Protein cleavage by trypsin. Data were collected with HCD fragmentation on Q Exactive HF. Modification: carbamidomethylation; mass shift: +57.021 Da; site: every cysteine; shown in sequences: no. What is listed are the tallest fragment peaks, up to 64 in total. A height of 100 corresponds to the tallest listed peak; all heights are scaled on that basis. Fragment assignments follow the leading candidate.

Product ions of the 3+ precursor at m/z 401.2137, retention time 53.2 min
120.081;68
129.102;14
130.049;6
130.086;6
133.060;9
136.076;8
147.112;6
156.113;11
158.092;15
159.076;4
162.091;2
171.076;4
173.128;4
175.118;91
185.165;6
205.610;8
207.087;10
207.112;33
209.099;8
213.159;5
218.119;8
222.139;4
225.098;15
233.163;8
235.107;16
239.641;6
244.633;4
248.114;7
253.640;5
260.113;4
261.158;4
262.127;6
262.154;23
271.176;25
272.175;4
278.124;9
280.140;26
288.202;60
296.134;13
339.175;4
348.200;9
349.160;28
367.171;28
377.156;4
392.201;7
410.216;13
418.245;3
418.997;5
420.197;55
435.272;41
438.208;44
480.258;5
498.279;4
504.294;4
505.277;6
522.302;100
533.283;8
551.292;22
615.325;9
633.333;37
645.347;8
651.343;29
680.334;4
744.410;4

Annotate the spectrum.
- y1 +R, 175.118
- y2 +L, 288.202
- y3 +F, 435.272
- y4 +S, 522.302
- y5 +E, 651.343
- b3 +AAH, 280.140
- b4 +S, 367.171
- b5 +A, 438.208
- b6 +L, 551.292
- b7 +E, 680.334
- y1-NH3, 158.092
- y2-NH3, 271.176
- y4-H2O, 504.294
- y4-NH3, 505.277
- y5-H2O, 633.333
- b3-H2O, 262.127
- b4-H2O, 349.160
- b5-H2O, 420.197
- b6-H2O, 533.283
- a4, 339.175
- a5, 410.216
- internal SA, 159.076
- internal HS-H2O, 207.087
- internal SF-CO, 207.112
- internal HS, 225.098
- internal FL-CO, 233.163
- internal SF, 235.107
- internal FL, 261.158
- internal AHS-H2O, 278.124
- internal AHS, 296.134
- immonium F, 120.081

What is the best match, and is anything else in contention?
AAHSALESFLR
Chance of being right: 0.99

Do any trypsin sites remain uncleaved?
Zero.

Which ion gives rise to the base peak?
m/z 522.302 is assigned as y4, that is, the last 4 residues (SFLR), charge 1+.